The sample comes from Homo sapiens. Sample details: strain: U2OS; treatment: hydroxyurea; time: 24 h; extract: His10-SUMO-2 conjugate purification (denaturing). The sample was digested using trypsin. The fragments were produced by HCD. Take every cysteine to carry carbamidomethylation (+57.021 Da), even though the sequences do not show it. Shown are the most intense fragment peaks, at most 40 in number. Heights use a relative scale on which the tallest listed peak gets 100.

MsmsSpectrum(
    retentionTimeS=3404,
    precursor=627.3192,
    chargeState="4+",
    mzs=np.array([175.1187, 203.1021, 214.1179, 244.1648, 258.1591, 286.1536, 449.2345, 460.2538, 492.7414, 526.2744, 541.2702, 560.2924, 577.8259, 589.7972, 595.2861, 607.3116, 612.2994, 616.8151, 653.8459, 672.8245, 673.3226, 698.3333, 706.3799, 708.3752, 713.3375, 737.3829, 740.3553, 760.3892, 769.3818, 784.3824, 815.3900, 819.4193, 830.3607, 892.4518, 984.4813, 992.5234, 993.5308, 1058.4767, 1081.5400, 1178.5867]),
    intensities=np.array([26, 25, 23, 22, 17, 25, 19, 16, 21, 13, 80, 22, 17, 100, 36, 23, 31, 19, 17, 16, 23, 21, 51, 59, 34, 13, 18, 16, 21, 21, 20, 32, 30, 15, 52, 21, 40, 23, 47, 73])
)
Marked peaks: 175.1187 is y(1); 449.2345 is y(3); 612.2994 is y(4); 740.3553 is y(5); 984.4813 is y(7); 492.7414 is y(7) 2+; 1081.5400 is y(8); 541.2702 is y(8) 2+; 1178.5867 is y(9); 589.7972 is y(9) 2+; 653.8459 is y(10) 2+; 819.4193 is y(13) 2+; 214.1179 is b(2); 892.4518 is y(14)-NH3 2+; 460.2538 is int. PSFK
Putative peptide: [+43.0058]-LGLNQHYPSFKPPPFQYHHR
Probability correct: 99%
Formula: C118H164N34O28 | Calculated mass: 2505.2454 Da | Share of listed intensity explained: 48% | Cleavages seen: 10 of 19 | Protein: PR domain zinc finger protein 2 (PRDM2, Q13029) | Residues whose order the peaks leave open: L1-G2, L3-Y7, P8-F10, P14-F15